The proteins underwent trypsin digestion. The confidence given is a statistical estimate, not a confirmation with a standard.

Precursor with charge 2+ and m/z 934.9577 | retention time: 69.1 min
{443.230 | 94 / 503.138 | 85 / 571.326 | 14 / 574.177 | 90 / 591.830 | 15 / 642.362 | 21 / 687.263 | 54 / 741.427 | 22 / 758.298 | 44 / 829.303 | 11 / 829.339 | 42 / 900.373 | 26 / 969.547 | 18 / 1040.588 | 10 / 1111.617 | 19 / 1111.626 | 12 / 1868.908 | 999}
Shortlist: {"C(pyrocam)TEEALAAAIDVAKPGNR": "moderate"}
Peak assignments:
| m/z | ion |
|---|---|
| 443.230 | y4 |
| 503.138 | b4 |
| 571.326 | y5 |
| 574.177 | b5 |
| 591.830 | y12(2+) |
| 642.362 | y6 |
| 687.263 | b6 |
| 741.427 | y7 |
| 758.298 | b7 |
| 829.339 | b8 |
| 900.373 | b9 |
| 969.547 | y9 |
| 1040.588 | y10 |
| 1111.626 | y11 |
| 1868.908 | parent |